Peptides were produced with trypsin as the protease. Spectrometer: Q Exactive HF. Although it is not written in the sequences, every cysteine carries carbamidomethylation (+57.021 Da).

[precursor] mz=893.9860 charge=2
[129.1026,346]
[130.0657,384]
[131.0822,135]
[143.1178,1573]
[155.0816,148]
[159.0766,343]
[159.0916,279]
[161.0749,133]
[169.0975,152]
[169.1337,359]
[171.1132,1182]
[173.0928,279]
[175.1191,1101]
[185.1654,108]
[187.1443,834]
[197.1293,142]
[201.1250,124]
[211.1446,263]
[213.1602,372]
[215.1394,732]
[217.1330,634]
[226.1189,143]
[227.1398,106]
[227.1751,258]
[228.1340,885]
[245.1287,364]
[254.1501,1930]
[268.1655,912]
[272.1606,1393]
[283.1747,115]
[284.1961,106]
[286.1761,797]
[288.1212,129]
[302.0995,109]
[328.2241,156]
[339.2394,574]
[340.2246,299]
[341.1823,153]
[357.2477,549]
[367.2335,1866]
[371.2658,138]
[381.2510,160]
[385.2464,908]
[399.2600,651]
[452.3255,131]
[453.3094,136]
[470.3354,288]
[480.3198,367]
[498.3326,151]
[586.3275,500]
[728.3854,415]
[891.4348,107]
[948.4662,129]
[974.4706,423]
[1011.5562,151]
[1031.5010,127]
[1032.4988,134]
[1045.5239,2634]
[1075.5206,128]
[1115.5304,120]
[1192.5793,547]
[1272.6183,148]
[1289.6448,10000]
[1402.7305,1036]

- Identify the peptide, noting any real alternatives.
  {"VATILPFPGYGGPGWVR": "high"}

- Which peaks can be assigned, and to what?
  y12	1289.6448
y10	1045.5239
b3-H2O	254.1501
b4-H2O	367.2335
a2	143.1178
b3	272.1606
b2	171.1132
y1	175.1191
y13	1402.7305
internal ATI-H2O	268.1655
b4	385.2464
internal TI-CO	187.1443
internal ATI	286.1761
internal TI	215.1394
internal ATIL	399.2600
internal PF-CO	217.1330
a4	357.2477
y7	728.3854
b5-H2O	480.3198
internal PF	245.1287
a5	470.3354
immonium W	159.0916
internal AT	173.0928
internal LP	211.1446
internal IL	227.1751
internal TIL	328.2241
b5	498.3326
y12-NH3	1272.6183
internal PG	155.0816
internal TI-H2O	197.1293
y9	948.4662